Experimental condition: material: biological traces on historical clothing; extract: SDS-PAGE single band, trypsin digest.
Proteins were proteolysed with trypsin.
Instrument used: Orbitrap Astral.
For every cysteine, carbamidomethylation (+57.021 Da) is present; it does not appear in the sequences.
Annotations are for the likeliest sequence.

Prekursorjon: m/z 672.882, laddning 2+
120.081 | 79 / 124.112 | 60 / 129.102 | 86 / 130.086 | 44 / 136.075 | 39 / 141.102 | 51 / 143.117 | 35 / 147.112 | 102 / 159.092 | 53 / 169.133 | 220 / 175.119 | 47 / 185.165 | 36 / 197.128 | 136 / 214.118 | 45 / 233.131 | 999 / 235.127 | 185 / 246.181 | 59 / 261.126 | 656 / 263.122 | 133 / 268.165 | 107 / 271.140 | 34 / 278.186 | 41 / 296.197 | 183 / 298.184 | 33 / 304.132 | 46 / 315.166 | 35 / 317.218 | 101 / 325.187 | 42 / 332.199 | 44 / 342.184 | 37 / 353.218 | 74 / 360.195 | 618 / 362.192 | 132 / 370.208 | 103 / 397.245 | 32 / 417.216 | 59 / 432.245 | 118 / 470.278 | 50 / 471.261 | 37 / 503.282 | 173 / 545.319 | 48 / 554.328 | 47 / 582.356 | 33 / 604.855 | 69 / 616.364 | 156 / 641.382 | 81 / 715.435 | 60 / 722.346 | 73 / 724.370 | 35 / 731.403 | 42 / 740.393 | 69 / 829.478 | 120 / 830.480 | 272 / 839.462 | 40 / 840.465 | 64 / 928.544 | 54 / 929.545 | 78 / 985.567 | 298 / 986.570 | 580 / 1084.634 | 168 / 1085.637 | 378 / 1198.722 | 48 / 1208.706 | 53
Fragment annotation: y1-H2O = 129.102, y1-NH3 = 130.086, y1 = 147.112, b2-CH4SO = 197.128, internal VN = 214.118, a2 = 233.131, y2 = 246.181, b2 = 261.126, internal GVN = 271.140, b3-CH4SO = 296.197, y3 = 317.218, a3 = 332.199, b3-H2O = 342.184, b4-CH4SO = 353.218, b3 = 360.195, internal VGVN = 370.208, b4 = 417.216, y4 = 432.245, y5 = 503.282, y6 = 616.364, y7 = 715.435, y8 = 829.478, y9 = 928.544, y10 = 985.567, y11 = 1084.634
Assignment: M[Oxidation]LVGVNVLADAVK
P(correct): 0.99
Other candidates: none
Modified residues: oxidation on M1; Formula: C59H105N15O18S; Intensity explained: 56%; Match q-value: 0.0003; Order not shown by the fragments: M1-L2